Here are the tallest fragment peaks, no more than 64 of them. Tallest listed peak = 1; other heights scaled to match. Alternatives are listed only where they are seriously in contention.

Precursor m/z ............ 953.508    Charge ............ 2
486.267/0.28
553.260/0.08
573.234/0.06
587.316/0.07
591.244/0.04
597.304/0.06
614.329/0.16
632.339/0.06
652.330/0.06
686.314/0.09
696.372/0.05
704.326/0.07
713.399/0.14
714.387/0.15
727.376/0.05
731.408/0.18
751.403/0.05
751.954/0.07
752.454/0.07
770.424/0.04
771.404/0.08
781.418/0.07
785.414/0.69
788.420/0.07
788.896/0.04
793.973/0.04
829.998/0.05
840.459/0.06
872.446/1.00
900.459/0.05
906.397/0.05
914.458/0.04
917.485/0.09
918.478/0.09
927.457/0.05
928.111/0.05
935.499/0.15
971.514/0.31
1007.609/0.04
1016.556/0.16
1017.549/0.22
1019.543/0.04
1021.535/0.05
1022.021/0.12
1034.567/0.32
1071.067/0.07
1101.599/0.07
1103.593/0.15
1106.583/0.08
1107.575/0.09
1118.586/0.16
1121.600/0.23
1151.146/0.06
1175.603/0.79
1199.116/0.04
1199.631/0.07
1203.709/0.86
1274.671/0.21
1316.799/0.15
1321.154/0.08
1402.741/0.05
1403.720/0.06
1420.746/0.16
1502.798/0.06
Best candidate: SFGINLVGFVSPTTPVDR - almost certain
Monoisotopic mass: 1904.9996 Da
Matched intensity: 63%
Bond coverage: 9 of 17
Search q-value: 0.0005
Peak identities: 486.267 y(4), 587.316 y(5), 785.414 y(7), 872.446 y(8), 971.514 y(9), 1118.586 y(10), 1175.603 y(11), 1274.671 y(12), 751.403 y(14) 2+, 632.339 b(6), 731.408 b(7), 935.499 b(9), 1034.567 b(10), 1121.600 b(11), 1420.746 b(14), 614.329 b(6)-H2O, 713.399 b(7)-H2O, 714.387 b(7)-NH3, 770.424 b(8)-H2O, 771.404 b(8)-NH3, 917.485 b(9)-H2O, 918.478 b(9)-NH3, 1016.556 b(10)-H2O, 1103.593 b(11)-H2O, 1402.741 b(14)-H2O, 1403.720 b(14)-NH3

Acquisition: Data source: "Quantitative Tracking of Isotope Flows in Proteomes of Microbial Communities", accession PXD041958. The study develops a proteomic stable isotope probing method that identifies and quantifies 15N incorporation into thousands of proteins from microbial community samples. It was validated with acid mine drainage biofilm standards of known 15N enrichment and then used to follow 15N flow from established into regrowing biofilms over time. These runs are repeat injections of one dynamic SIP sample at the first time point. Recorded for this sample: organism: acid mine drainage microbial community; material: biofilm; time: time point 0; setting: laboratory bioreactor, 40 °C, aerobic. Protease for the digest: trypsin. The instrument was LTQ Orbitrap Velos, and the fragmentation method was CID.